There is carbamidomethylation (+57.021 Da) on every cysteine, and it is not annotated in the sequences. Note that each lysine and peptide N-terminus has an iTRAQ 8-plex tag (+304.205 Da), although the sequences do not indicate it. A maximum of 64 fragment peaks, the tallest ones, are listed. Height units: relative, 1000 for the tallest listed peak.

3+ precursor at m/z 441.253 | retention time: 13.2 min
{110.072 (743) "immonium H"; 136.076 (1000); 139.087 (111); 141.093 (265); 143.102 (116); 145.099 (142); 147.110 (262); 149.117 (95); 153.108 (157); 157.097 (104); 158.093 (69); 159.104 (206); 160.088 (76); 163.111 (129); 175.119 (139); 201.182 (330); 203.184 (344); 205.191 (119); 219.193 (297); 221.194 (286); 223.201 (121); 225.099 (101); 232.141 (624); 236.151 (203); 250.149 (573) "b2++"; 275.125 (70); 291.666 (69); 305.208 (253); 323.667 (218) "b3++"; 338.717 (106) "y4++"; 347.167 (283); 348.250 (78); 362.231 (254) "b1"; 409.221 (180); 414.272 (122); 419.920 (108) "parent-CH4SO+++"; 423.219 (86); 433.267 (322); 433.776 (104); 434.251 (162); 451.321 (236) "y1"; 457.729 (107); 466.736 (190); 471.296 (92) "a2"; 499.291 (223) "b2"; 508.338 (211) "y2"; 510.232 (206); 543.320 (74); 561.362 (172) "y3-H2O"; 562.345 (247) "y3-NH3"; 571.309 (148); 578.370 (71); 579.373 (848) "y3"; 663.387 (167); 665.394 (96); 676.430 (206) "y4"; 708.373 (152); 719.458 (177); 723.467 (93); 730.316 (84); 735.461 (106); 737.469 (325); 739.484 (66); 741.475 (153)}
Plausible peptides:
1. GHM(ox)PAGK	99%
Molecular formula: C43[13C]14H96N16[15N]2O15S
Monoisotopic mass: 1320.7434 Da
Explained intensity: 31%
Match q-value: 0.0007
Protein's organism: Penaeus vannamei
Observed mass: 1320.737 Da
Residues the ladder does not order: none

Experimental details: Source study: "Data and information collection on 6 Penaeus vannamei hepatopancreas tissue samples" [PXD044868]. The sample was prepared from Penaeus vannamei. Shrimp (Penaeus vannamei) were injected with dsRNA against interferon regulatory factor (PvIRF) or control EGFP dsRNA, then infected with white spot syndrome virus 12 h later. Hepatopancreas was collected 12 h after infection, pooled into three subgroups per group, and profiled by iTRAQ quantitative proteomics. Conditions of this sample: material: hepatopancreas; treatment: white spot syndrome virus infection; time: 12 h post infection. Proteolytic enzyme: trypsin. Instrument for these spectra: Q Exactive HF.